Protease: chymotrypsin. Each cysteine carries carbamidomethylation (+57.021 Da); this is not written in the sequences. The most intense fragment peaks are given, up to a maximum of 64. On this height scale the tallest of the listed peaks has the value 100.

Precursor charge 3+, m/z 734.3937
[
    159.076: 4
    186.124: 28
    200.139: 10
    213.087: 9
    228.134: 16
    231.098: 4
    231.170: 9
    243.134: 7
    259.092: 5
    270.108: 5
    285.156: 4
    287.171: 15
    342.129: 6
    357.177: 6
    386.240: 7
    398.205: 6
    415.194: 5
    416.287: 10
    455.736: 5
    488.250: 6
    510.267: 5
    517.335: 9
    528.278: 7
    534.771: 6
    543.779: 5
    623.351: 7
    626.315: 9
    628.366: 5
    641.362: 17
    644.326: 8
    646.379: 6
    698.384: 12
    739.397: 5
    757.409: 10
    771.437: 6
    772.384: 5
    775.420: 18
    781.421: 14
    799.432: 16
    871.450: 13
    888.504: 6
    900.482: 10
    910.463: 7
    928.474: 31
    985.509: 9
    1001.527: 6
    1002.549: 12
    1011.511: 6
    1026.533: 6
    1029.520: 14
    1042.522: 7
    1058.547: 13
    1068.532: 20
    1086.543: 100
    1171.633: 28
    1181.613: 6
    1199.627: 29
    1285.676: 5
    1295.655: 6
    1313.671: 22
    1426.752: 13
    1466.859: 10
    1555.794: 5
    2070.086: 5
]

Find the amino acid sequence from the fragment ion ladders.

Precursor m/z = 734.3937, charge = 3+, neutral mass = 2200.159 Da.

y ladder (C-terminus first), start = water + proton (19.018):
y2 231.170: +212.152 = a gap that could be L/I + V
y4 416.287: +185.117 = a gap that could be G + K
y5 517.335: +101.048 = T
y6 646.379: +129.044 = E
y7 775.420: +129.041 = E
y8 888.504: +113.084 = L/I
y9 1002.549: +114.045 = N
From the end of the y ladder to the whole peptide (MH+): 1198.62 = a gap (residues unknown)

b ions: N-terminus first, starting mass one proton (1.007):
b2 259.092: +258.085 = possibly E + E
b3 415.194: +156.102 = R
b4 528.278: +113.084 = L/I
b5 641.362: +113.084 = L/I
b6 698.384: +57.022 = G
b7 799.432: +101.048 = T
b8 928.474: +129.042 = E
b9 1029.520: +101.046 = T
b10 1086.543: +57.023 = G
b11 1199.627: +113.084 = L/I
b12 1313.671: +114.044 = N
b13 1426.752: +113.081 = L/I
b14 1555.794: +129.042 = E
b 2070.086: +514.292 = a gap (residues unknown)
Final b -> MH+ less water: 113.07 = L/I

Across the two ladders, b 2070.086 to the complement of y 231.170: 99.08 = V

These steps get as far as {258.085}RLLGTETGLNLEET{185.117}VL, leaving the gaps open. Mass does not tell L from I, so L stands for either.

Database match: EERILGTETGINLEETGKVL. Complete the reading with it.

258.085 = EE (calculated 258.085)
185.117 = GK (calculated 185.116)
Peptide mass: 2200.159 Da (calculated).

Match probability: 0.99
Fragment ions: 159.076 internal-GT, 186.124 internal-GK, 200.139 internal-IN-CO, 228.134 internal-IN, 231.098 a2, 231.170 y2, 243.134 internal-LE, 259.092 b2, 285.156 internal-GIN, 287.171 internal-TGK, 357.177 internal-NLE, 386.240 internal-TGKV, 415.194 b3, 416.287 y4, 455.736 b8-H2O 2+, 510.267 b4-H2O, 517.335 y5, 528.278 b4, 534.771 b10-H2O 2+, 543.779 b10 2+, 623.351 b5-H2O, 628.366 y6-H2O, 641.362 b5, 646.379 y6, 698.384 b6, 757.409 y7-H2O, 771.437 a7, 775.420 y7, 781.421 b7-H2O, 799.432 b7, 888.504 y8, 900.482 a8, 910.463 b8-H2O, 928.474 b8, 1001.527 a9, 1002.549 y9, 1011.511 b9-H2O, 1026.533 b19-H2O 2+, 1029.520 b9, 1058.547 a10, 1068.532 b10-H2O, 1086.543 b10, 1171.633 a11, 1181.613 b11-H2O, 1199.627 b11, 1285.676 a12, 1295.655 b12-H2O, 1313.671 b12, 1426.752 b13, 1555.794 b14, 2070.086 b19